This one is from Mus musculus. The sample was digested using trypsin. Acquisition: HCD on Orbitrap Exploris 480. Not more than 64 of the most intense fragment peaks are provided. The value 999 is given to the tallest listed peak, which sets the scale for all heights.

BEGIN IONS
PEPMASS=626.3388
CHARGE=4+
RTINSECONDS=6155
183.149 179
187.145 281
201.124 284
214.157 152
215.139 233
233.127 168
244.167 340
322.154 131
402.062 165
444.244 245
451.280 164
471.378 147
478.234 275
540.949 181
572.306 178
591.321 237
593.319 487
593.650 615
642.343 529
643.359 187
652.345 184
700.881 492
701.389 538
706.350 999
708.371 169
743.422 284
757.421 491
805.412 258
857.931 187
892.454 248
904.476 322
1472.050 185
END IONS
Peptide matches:
  LEGPHLSLKGPGVDLPSVDLSM(ox)PK, probability 90%
Precursor error: +2.4 ppm
Matched intensity: 51%
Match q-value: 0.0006
Protein: AHNAK nucleoprotein (Ahnak, E9Q616)
Protein positions: 5053-5076
Protein's organism: Mus musculus
Measured neutral mass: 2501.326 Da
Order not fixed by the main ion series: L1-V13, S21-M22, P23-K24
Labelled peaks: 215.139 [a2], 244.167 [y2], 478.234 [y4], 591.321 [y5], 642.343 [y6-CH4SO], 643.359 [b13(2+)], 700.881 [b14(2+)], 701.389 [b14(2+) 13C], 706.350 [y6], 757.421 [b15(2+)], 805.412 [y7], 892.454 [y8]